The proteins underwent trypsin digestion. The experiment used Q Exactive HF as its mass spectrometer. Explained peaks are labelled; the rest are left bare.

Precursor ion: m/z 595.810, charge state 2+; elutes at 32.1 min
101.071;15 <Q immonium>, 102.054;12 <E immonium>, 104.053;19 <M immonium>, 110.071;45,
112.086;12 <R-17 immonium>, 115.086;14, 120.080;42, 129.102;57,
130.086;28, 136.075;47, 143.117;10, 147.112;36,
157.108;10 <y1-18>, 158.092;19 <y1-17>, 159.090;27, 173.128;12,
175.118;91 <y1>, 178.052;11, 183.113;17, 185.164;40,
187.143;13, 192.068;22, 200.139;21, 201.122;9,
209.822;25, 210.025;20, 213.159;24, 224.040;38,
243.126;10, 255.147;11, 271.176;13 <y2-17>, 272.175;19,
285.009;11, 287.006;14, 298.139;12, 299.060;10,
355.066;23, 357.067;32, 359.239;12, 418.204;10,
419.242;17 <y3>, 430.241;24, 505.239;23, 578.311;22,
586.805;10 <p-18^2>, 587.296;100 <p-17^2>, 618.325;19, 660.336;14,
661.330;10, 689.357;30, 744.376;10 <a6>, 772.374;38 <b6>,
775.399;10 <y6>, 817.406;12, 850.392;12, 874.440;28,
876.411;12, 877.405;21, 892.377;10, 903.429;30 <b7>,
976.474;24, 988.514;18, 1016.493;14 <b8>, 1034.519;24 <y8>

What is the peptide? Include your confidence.
RMQLNEMLR (prob. 0.98)